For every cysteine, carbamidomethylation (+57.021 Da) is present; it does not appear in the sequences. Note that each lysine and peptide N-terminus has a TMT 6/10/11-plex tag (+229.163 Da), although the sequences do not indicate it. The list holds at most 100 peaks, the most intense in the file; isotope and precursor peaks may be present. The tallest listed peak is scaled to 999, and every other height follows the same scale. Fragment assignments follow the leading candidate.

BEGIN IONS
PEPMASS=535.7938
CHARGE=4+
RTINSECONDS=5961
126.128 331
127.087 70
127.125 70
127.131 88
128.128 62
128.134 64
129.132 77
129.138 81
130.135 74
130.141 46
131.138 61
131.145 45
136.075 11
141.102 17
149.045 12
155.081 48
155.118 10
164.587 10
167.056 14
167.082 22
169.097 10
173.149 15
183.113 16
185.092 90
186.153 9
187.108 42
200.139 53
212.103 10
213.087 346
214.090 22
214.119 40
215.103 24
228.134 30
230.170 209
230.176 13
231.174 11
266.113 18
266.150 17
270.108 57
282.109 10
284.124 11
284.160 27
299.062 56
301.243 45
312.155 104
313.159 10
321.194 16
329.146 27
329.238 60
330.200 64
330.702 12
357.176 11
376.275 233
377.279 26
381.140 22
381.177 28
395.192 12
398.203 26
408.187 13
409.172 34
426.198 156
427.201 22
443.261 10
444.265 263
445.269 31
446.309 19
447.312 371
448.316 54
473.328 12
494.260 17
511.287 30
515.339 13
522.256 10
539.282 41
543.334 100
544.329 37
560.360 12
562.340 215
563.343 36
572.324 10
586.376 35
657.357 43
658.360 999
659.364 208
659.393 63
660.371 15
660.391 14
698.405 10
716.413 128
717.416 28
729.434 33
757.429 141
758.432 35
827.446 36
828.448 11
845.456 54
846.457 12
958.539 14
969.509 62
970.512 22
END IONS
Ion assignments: b4 = 658.360, y2 = 447.312, int(PD) = 213.087, reporter = 126.128, b2 = 444.265, y1 = 376.275, y3 = 562.340, intact tag = 230.170, b4 isotope = 659.364, int(PDVN) = 426.198, b5 = 757.429, y5 = 716.413, int(DVP) = 312.155, b3 = 543.334, int(PD-CO) = 185.092, reporter = 127.131, reporter = 129.138, reporter = 129.132, reporter = 130.135, int(GP-CO) = 127.087, reporter = 127.125, y4^2+ = 330.200, reporter = 128.134, y4 = 659.393, b7 = 969.509, reporter = 128.128, reporter = 131.138, b1 = 329.238, int(GPD) = 270.108, y2 isotope = 448.316, y6 = 845.456, int(NI-CO) = 200.139, int(GP) = 155.081, reporter = 130.141, a1 = 301.243, reporter = 131.145, int(DV-CO) = 187.108, int(PDVNI) = 539.282, int(VN) = 214.119, y3-H2O = 544.329, y3 isotope = 563.343, y6-H2O = 827.446, b5 isotope = 758.432, a5 = 729.434, b2 isotope = 445.269, int(NI) = 228.134, y5 isotope = 717.416, int(DVN) = 329.146, y1 isotope = 377.279, int(DV) = 215.103, int(PDVN) isotope = 427.201, b7 isotope = 970.512, int(PD) isotope = 214.090, int(EGP-H2O) = 266.113, y4-H2O^2+ = 321.194, b4 2nd isotope = 660.371, y4 isotope = 660.391, y7 = 958.539, a3 = 515.339, y6 isotope = 846.457, y4^2+ isotope = 330.702, int(EGP) = 284.124, int(NIE) = 357.176, y6-H2O isotope = 828.448, intact tag isotope = 231.174, int(DVP) isotope = 313.159, y5-H2O = 698.405
Proposed sequence: VDVDVPDVNIEGPDAK
Assignment confidence: secure
Precursor mass error: -0.2 ppm | Intensity explained: 91% | Backbone bonds with an ion: 13 of 15 | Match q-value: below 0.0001 | From protein: Neuroblast differentiation-associated protein AHNAK (AHNAK, Q09666) | Measured neutral mass: 2139.146 Da | Stretches of unproven order: P6-D7, V8-N9

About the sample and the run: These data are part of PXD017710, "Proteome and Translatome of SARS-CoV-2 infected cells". The sample was prepared from Homo sapiens. Enzyme: trypsin. Instrument: Q Exactive HF (fragmentation by HCD).